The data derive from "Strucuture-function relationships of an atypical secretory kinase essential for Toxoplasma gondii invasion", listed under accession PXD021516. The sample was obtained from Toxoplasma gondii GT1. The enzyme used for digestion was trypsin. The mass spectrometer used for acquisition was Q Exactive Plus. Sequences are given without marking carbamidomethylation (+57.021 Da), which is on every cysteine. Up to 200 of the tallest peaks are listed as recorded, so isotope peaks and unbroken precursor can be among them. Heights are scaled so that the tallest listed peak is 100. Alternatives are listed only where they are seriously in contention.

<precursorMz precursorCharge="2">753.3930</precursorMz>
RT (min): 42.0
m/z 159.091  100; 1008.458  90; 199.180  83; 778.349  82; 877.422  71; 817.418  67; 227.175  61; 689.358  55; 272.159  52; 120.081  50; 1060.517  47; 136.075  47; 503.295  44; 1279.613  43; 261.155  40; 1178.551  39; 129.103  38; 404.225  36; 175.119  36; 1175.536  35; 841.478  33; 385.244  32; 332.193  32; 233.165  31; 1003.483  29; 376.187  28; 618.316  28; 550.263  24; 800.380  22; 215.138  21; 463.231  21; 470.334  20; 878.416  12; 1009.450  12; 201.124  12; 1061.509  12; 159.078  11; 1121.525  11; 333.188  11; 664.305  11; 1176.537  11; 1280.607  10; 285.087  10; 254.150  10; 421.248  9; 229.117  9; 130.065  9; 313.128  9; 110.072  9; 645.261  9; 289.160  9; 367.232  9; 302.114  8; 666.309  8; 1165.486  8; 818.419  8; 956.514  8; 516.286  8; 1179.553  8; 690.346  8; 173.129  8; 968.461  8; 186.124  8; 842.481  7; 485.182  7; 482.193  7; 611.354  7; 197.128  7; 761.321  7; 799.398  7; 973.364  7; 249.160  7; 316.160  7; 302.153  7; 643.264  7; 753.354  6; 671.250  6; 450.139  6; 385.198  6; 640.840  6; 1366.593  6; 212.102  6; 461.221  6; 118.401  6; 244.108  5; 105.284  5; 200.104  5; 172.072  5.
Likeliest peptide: LLTGLMVNNSMAGGK
Chance of being right: 99%
Other contenders: n/a
Mods: none; Chemical formula: C63H112N18O20S2; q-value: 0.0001; Protein's organism: Toxoplasma gondii; Measured neutral mass: 1504.771 Da; Residues the ladder does not order: G13-K15
Assigned peaks: 129.103 -> y1-H2O | 186.124 -> y2-H2O | 199.180 -> a2 | 227.175 -> b2 | 254.150 -> int. LTG-H2O | 261.155 -> y3 | 272.159 -> int. LTG | 302.153 -> int. GLM | 332.193 -> y4 | 367.232 -> b4-H2O | 385.244 -> b4 | 463.231 -> y5 | 550.263 -> y6 | 611.354 -> b6-H2O | 664.305 -> y7 | 761.321 -> y8-NH3 | 778.349 -> y8 | 877.422 -> y9 | 956.514 -> b9 | 1008.458 -> y10 | 1178.551 -> y12 | 1179.553 -> y12 M+1 | 1279.613 -> y13 | 1280.607 -> y13 M+1